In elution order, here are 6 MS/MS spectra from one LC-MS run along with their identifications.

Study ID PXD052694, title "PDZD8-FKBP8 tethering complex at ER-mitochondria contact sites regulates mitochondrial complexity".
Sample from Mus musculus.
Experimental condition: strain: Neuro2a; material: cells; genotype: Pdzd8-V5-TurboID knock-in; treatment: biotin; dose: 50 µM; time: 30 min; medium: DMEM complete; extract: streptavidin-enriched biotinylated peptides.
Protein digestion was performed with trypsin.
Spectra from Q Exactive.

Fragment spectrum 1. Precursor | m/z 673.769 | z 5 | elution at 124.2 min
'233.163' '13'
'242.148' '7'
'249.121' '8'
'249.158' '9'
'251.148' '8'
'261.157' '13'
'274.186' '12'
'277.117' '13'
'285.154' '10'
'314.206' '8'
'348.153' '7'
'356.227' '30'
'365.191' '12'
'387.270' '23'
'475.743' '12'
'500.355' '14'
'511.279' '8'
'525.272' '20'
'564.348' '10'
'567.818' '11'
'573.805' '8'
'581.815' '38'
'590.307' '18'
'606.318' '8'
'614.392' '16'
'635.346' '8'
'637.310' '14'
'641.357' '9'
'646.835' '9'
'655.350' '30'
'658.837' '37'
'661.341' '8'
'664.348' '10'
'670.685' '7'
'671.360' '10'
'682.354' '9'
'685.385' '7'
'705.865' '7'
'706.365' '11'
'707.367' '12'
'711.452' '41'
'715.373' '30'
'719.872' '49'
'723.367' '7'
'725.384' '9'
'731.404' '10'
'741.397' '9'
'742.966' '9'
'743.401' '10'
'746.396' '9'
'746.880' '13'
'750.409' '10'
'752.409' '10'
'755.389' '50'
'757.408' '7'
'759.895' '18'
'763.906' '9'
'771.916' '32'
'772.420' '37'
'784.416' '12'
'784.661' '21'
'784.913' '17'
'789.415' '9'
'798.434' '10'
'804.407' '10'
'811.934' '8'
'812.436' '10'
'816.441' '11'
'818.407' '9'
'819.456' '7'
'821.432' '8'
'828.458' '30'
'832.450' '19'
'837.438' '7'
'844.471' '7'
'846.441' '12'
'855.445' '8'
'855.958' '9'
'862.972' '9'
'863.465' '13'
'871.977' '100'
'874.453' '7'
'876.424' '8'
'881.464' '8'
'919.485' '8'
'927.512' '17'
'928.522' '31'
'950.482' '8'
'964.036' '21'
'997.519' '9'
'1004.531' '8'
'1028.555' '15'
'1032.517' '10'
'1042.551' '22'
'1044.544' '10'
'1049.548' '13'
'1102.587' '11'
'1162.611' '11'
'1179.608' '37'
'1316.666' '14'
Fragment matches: 274.186 is y(2), 387.270 is y(3), 500.355 is y(4), 614.392 is y(5), 711.452 is y(6), 356.227 is y(6)^2, 927.512 is y(8), 1042.551 is y(9), 1179.608 is y(10), 590.307 is y(10)^2, 1316.666 is y(11), 658.837 is y(11)^2, 715.373 is y(12)^2, 771.916 is y(13)^2, 828.458 is y(14)^2, 871.977 is y(15)^2, 928.522 is y(16)^2, 964.036 is y(17)^2, 1028.555 is y(18)^2, 365.191 is b(3), 637.310 is b(6), 950.482 is b(9), 475.743 is b(9)^2, 1049.548 is b(10), 525.272 is b(10)^2, 1162.611 is b(11), 581.815 is b(11)^2, 655.350 is b(12)^2, 719.872 is b(13)^2, 755.389 is b(14)^2, 811.934 is b(15)^2, 855.445 is b(16)^2, 706.365 is y(12)-H2O^2, 819.456 is y(14)-H2O^2, 862.972 is y(15)-H2O^2, 863.465 is y(15)-NH3^2, 1032.517 is b(10)-NH3, 646.835 is b(12)-NH3^2, 746.396 is b(14)-H2O^2, 746.880 is b(14)-NH3^2, 846.441 is b(16)-H2O^2, 233.163 is internal LF-CO, 249.121 is internal FE-CO, 251.148 is internal IH, 261.157 is internal LF, 277.117 is internal FE, 285.154 is internal NAV, 314.206 is internal ISL, 348.153 is internal FEA, 772.420 is y(13)^2 13C, 812.436 is b(15)^2 13C
Putative peptide: VQHSNAKNAVLFEAISLIIHHDSEPNLLVR
Reliability: very high
Other possibilities: nothing close
Molecular formula: C150H242N44O44 | Residues the ladder does not order: V1-H3, S4-A6, K7-A9, S23-E24, V29-R30

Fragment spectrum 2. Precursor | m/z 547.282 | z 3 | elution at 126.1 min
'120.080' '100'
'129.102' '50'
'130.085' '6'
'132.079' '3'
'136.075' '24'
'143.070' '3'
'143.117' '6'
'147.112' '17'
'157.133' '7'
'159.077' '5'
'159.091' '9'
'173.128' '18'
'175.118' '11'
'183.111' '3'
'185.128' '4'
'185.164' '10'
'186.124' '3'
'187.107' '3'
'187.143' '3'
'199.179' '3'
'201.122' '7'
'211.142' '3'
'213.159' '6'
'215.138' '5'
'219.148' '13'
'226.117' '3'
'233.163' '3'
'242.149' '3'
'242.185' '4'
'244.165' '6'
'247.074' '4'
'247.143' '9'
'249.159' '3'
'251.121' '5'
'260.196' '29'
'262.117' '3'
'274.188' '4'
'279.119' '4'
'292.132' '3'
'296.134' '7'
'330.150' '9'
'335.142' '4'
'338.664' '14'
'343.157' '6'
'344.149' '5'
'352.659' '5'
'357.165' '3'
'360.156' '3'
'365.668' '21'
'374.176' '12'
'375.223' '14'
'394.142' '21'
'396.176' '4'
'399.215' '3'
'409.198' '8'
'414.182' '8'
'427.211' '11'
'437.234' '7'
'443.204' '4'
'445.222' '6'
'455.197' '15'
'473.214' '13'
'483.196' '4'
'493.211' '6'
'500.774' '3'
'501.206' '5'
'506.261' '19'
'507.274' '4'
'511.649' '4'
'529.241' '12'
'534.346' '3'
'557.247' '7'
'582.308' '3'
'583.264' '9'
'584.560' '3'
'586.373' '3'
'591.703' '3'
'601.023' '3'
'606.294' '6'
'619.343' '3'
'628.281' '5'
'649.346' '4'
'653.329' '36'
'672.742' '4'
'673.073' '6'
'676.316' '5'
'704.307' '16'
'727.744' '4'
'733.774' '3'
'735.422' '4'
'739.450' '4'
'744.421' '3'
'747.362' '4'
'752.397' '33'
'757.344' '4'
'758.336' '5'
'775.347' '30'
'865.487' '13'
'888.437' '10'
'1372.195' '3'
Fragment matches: 147.112 is y(1), 260.196 is y(2), 375.223 is y(3), 506.261 is y(4), 653.329 is y(5), 752.397 is y(6), 865.487 is y(7), 159.077 is b(2), 296.134 is b(3), 443.204 is b(4), 557.247 is b(5), 704.307 is b(6), 352.659 is b(6)^2, 775.347 is b(7), 888.437 is b(8), 747.362 is b(13)^2, 129.102 is y(1)-H2O, 130.085 is y(1)-NH3, 242.185 is y(2)-H2O, 344.149 is b(6)-NH3^2, 757.344 is b(7)-H2O, 676.316 is a(6), 157.133 is internal AI-CO, 185.128 is internal AI, 185.164 is internal IV-CO, 213.159 is internal IV, 219.148 is internal VF-CO, 247.074 is internal MD, 247.143 is internal VF, 262.117 is internal FN, 360.156 is internal MDL, 394.142 is internal FMD, 493.211 is internal VFMD, 120.080 is Imm-F
Putative peptide: GTHFNFAIVFMDLK
Reliability: very high
Other possibilities: nothing close
Molecular formula: C78H114N18O19S | Residues the ladder does not order: G1-T2

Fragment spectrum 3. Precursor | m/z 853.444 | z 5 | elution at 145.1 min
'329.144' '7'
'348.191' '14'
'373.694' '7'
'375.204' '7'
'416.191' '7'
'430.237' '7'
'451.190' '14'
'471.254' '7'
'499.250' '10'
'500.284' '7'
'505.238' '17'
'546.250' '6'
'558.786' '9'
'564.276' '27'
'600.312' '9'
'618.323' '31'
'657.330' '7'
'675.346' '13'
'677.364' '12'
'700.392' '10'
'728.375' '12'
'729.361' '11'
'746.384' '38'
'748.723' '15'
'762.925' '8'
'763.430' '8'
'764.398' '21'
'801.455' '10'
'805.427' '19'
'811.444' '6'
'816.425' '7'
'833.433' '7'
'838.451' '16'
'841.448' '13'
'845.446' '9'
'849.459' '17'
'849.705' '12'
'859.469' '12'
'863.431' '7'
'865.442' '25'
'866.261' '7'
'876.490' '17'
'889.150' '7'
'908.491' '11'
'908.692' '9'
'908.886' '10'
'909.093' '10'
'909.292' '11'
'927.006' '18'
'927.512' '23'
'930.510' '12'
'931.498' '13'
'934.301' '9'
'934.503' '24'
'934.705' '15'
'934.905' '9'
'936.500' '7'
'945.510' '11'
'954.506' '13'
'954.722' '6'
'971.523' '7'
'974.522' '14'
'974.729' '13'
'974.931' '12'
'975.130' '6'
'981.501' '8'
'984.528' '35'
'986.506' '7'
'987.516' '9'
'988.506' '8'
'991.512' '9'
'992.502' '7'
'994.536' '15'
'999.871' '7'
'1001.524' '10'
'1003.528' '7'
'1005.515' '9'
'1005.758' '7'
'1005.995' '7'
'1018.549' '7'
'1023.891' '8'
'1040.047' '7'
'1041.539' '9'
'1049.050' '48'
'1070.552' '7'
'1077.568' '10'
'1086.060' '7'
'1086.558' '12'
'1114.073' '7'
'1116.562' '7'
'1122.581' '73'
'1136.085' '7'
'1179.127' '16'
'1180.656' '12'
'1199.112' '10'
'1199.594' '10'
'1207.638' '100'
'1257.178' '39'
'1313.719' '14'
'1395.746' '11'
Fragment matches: 375.204 is y(3), 762.925 is y(13)^2, 876.490 is y(15)^2, 927.006 is y(16)^2, 984.528 is y(17)^2, 1049.050 is y(18)^2, 1122.581 is y(19)^2, 748.723 is y(19)^3, 1179.127 is y(20)^2, 1207.638 is y(21)^2, 805.427 is y(21)^3, 1257.178 is y(22)^2, 838.451 is y(22)^3, 1313.719 is y(23)^2, 930.510 is y(24)^3, 505.238 is b(5), 618.323 is b(6), 675.346 is b(7), 746.384 is b(8), 859.469 is b(9), 987.516 is b(10), 1116.562 is b(11), 1040.047 is y(18)-H2O^2, 1114.073 is y(19)-NH3^2, 1199.112 is y(21)-NH3^2, 416.191 is b(4)-H2O, 600.312 is b(6)-H2O, 657.330 is b(7)-H2O, 728.375 is b(8)-H2O, 729.361 is b(8)-NH3, 841.448 is b(9)-H2O, 329.144 is internal QEA, 348.191 is internal AYL, 763.430 is y(13)^2 13C, 927.512 is y(16)^2 13C
Putative peptide: FQSAAIGALQEASEAYLVGLFEDTNLC(+57.02)AIHAKRVTIMPK
Reliability: very high
Other possibilities: nothing close
Molecular formula: C190H304N50O57S2 | Residues the ladder does not order: F1-A5, A12-A15, N25-L26, C27-I36, M37-K39

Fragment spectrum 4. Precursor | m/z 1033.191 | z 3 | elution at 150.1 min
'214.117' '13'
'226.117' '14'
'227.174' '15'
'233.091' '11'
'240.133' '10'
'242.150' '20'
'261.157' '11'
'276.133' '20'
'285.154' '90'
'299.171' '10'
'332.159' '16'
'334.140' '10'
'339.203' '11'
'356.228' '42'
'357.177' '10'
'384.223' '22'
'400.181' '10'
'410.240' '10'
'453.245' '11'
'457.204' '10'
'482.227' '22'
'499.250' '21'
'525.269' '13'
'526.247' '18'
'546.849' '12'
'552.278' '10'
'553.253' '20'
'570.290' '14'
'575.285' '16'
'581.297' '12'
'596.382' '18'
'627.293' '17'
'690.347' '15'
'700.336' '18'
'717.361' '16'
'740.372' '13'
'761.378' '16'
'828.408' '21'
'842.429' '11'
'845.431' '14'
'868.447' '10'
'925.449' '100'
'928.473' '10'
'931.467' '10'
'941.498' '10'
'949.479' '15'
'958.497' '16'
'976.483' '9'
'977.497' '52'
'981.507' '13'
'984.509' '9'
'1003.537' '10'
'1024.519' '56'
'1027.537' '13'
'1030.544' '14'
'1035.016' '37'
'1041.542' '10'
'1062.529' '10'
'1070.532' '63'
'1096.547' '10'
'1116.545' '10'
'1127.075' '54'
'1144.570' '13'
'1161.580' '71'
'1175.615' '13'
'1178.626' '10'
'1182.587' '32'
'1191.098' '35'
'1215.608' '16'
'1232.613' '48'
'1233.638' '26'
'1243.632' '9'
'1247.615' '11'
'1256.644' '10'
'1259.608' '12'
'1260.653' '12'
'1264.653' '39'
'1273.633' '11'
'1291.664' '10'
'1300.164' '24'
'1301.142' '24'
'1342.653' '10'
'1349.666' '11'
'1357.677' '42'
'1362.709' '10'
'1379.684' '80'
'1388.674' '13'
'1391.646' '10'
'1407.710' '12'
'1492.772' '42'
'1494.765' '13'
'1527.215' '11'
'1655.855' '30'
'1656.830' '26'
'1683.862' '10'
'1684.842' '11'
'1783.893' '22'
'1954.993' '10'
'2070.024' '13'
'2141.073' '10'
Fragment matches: 526.247 is y(4), 627.293 is y(5), 740.372 is y(6), 868.447 is y(7), 925.449 is y(8), 1024.519 is y(9), 1161.580 is y(10), 581.297 is y(10)^2, 1232.613 is y(11), 1379.684 is y(12), 690.347 is y(12)^2, 1492.772 is y(13), 1655.855 is y(14), 828.408 is y(14)^2, 1783.893 is y(15), 977.497 is y(17)^2, 1035.016 is y(18)^2, 1070.532 is y(19)^2, 1127.075 is y(20)^2, 1191.098 is y(21)^2, 1264.653 is y(22)^2, 1300.164 is y(23)^2, 1357.677 is y(24)^2, 976.483 is y(26)^3, 285.154 is b(3), 384.223 is b(4), 499.250 is b(5), 570.290 is b(6), 717.361 is b(7), 845.431 is b(8), 958.497 is b(9), 1144.570 is b(11), 1215.608 is y(11)-NH3, 1182.587 is y(21)-NH3^2, 1291.664 is y(23)-NH3^2, 482.227 is b(5)-NH3, 552.278 is b(6)-H2O, 553.253 is b(6)-NH3, 700.336 is b(7)-NH3, 356.228 is a(4), 214.117 is internal NV, 242.150 is internal QL, 261.157 is internal IF, 276.133 is internal FQ, 299.171 is internal GLQ, 334.140 is internal DAF, 357.177 is internal LADG, 400.181 is internal NVDA
Putative peptide: LGNVDAFQLADGLQYIFAHVGQLTGMYR
Reliability: very high
Other possibilities: nothing close
Molecular formula: C141H213N37O40S | Residues the ladder does not order: L1-G2, G12-L13, G25-R28

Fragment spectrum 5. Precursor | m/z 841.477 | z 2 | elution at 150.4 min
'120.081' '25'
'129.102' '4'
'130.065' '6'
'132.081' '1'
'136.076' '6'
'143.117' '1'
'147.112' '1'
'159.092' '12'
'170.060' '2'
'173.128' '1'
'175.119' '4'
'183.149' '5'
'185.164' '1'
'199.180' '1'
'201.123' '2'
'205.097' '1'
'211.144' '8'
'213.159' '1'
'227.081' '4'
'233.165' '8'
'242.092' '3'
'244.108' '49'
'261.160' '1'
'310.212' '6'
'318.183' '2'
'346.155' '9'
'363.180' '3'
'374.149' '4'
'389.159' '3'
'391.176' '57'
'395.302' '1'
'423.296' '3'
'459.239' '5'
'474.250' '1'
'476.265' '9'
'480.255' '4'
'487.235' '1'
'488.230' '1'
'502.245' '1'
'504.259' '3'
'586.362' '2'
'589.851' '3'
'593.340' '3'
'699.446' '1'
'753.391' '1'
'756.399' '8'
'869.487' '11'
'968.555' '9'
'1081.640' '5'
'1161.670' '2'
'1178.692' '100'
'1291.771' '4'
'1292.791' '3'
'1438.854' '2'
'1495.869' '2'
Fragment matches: 175.119 is y(1), 480.255 is y(4), 593.340 is y(5), 756.399 is y(6), 869.487 is y(7), 968.555 is y(8), 1081.640 is y(9), 1178.692 is y(10), 589.851 is y(10)^2, 1291.771 is y(11), 1438.854 is y(12), 1495.869 is y(13), 244.108 is b(2), 391.176 is b(3), 504.259 is b(4), 476.265 is y(8)-NH3^2, 1161.670 is y(10)-NH3, 363.180 is a(3), 183.149 is internal IP-CO, 185.164 is internal LV-CO, 205.097 is internal GF, 211.144 is internal IP, 213.159 is internal LV, 233.165 is internal FI-CO, 261.160 is internal FI, 310.212 is internal PLV, 318.183 is internal GFI, 423.296 is internal IPLV, 586.362 is internal PLVIY, 699.446 is internal PLVIYL, 120.081 is Imm-F, 136.076 is Imm-Y, 159.092 is Imm-W
Putative peptide: WGFIPLVIYLGFTR
Reliability: very high
Other possibilities: nothing close
Molecular formula: C86H124N18O17 | Residues the ladder does not order: G11-T13

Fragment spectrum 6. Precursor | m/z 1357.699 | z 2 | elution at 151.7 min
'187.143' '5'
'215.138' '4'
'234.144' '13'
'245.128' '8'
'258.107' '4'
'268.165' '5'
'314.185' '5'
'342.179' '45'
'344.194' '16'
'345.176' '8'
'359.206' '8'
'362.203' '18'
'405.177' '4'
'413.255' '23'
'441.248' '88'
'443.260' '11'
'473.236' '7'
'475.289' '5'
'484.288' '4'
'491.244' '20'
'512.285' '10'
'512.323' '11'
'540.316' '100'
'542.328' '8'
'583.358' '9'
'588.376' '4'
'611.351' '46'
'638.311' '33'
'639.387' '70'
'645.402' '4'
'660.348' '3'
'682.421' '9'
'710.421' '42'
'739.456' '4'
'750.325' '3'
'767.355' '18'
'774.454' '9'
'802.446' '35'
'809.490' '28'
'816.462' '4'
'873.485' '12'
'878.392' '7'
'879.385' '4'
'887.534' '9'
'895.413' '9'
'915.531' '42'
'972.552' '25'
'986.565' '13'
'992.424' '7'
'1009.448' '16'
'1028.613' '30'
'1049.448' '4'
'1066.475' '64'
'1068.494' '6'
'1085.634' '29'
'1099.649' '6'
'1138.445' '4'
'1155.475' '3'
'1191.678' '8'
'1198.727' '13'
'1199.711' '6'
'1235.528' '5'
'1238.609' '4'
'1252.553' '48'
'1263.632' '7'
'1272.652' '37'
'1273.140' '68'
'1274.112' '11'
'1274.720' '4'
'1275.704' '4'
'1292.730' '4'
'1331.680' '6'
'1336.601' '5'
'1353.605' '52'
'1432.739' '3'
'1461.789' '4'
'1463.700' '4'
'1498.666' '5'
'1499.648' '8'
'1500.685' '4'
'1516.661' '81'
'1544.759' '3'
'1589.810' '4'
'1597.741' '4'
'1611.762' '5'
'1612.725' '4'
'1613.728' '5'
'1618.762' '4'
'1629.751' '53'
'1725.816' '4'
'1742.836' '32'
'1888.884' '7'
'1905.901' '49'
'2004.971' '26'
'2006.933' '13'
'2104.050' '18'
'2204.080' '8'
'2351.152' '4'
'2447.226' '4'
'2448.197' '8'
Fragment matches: 234.144 is y(2), 362.203 is y(3), 491.244 is y(4), 638.311 is y(5), 767.355 is y(6), 895.413 is y(7), 1009.448 is y(8), 1066.475 is y(9), 1252.553 is y(10), 1353.605 is y(11), 1516.661 is y(12), 1629.751 is y(13), 1742.836 is y(14), 1905.901 is y(15), 2004.971 is y(16), 2104.050 is y(17), 2447.226 is y(20), 1272.652 is y(21)^2, 268.165 is b(3), 512.285 is b(5), 611.351 is b(6), 710.421 is b(7), 809.490 is b(8), 972.552 is b(9), 1085.634 is b(10), 1198.727 is b(11), 344.194 is y(3)-H2O, 345.176 is y(3)-NH3, 473.236 is y(4)-H2O, 750.325 is y(6)-NH3, 878.392 is y(7)-NH3, 992.424 is y(8)-NH3, 1049.448 is y(9)-NH3, 1235.528 is y(10)-NH3, 1498.666 is y(12)-H2O, 1499.648 is y(12)-NH3, 1612.725 is y(13)-NH3, 1725.816 is y(14)-NH3, 1888.884 is y(15)-NH3, 1263.632 is y(21)-H2O^2, 484.288 is a(5), 583.358 is a(6), 245.128 is internal PF, 258.107 is internal QE, 342.179 is internal PPF, 405.177 is internal QEF, 441.248 is internal PPFV, 475.289 is internal VVYL, 540.316 is internal PPFVV, 542.328 is internal PFVVV, 639.387 is internal PPFVVV, 1613.728 is y(13)-NH3 13C
Putative peptide: VAPPFVVVYLIYTWGNQEFEQSK
Reliability: very high
Other possibilities: nothing close
Molecular formula: C131H188N28O35 | Residues the ladder does not order: V1-A2, P4-F5, S22-K23